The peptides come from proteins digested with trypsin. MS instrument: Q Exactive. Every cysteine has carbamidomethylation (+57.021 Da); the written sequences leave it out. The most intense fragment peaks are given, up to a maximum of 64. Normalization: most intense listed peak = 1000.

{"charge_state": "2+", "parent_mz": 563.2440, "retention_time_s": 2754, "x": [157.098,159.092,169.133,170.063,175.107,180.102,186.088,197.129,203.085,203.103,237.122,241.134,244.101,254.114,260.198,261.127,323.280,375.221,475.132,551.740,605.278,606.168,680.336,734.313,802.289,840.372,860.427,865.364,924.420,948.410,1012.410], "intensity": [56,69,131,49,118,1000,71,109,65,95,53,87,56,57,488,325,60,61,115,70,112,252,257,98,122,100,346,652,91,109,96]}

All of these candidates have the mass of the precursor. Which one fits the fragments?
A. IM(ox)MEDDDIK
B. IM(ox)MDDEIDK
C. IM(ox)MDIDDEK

Answer A: IM(ox)MEDDDIK. b and y ions matched in the spectrum: 7 for A, 5 for B and 4 for C.

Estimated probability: 99%
Peak assignments:
197.13,b2-CH4SO
260.20,y2
261.13,b2
375.22,y3
475.13,int. EDDD
605.28,y5
734.31,y6
802.29,b7-CH4SO
865.36,y7
1012.41,y8